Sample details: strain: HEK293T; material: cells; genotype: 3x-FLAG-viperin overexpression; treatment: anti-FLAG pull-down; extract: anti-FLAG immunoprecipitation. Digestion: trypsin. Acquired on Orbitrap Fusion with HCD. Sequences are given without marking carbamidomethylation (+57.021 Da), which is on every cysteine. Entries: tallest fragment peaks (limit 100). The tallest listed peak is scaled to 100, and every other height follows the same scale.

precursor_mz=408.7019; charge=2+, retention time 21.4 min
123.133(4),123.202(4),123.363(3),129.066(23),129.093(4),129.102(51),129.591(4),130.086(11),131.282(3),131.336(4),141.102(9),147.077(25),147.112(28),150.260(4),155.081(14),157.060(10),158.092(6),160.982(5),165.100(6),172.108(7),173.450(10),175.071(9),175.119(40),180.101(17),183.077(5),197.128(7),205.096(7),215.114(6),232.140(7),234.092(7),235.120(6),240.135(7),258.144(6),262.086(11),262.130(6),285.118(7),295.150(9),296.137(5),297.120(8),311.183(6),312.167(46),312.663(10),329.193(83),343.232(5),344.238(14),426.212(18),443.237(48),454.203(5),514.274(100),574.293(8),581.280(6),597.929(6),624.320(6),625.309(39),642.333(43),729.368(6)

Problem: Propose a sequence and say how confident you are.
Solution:
1) SSQANPGR, 0.99

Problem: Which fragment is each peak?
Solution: 175.119 = y1, 232.140 = y2, 329.193 = y3, 443.237 = y4, 514.274 = y5, 642.333 = y6, 729.368 = y7, 175.071 = b2, 158.092 = y1-NH3, 215.114 = y2-NH3, 311.183 = y3-H2O, 312.167 = y3-NH3, 426.212 = y4-NH3, 625.309 = y6-NH3, 157.060 = b2-H2O, 285.118 = b3-H2O, 147.077 = a2, 155.081 = internal-PG

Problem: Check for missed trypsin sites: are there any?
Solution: No missed sites.